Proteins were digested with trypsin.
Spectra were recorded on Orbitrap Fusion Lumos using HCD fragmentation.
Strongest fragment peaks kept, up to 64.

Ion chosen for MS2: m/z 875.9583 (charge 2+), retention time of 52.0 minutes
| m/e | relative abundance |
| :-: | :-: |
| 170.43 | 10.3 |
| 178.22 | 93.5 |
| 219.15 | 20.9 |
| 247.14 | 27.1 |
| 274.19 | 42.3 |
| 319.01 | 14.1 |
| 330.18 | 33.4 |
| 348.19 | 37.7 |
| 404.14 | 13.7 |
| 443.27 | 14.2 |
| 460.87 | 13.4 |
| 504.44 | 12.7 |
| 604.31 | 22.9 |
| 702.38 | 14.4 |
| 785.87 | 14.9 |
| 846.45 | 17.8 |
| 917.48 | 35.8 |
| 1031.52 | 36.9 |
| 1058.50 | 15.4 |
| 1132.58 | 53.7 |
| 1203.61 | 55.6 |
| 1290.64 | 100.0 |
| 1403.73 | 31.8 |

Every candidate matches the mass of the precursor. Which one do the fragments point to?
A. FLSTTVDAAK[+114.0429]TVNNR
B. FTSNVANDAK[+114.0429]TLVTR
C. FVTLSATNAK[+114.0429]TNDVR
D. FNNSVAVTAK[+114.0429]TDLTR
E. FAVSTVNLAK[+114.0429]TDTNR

Pick C, FVTLSATNAK[+114.0429]TNDVR.

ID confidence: 99%
Ion assignments:
219.15 → a2+
247.14 → b2+
274.19 → y2+
330.18 → b3-H2O+
348.19 → b3+
443.27 → b4-H2O+
604.31 → y5+
702.38 → y12++
846.45 → y6+
917.48 → y7+
1031.52 → y8+
1132.58 → y9+
1203.61 → y10+
1290.64 → y11+
1403.73 → y12+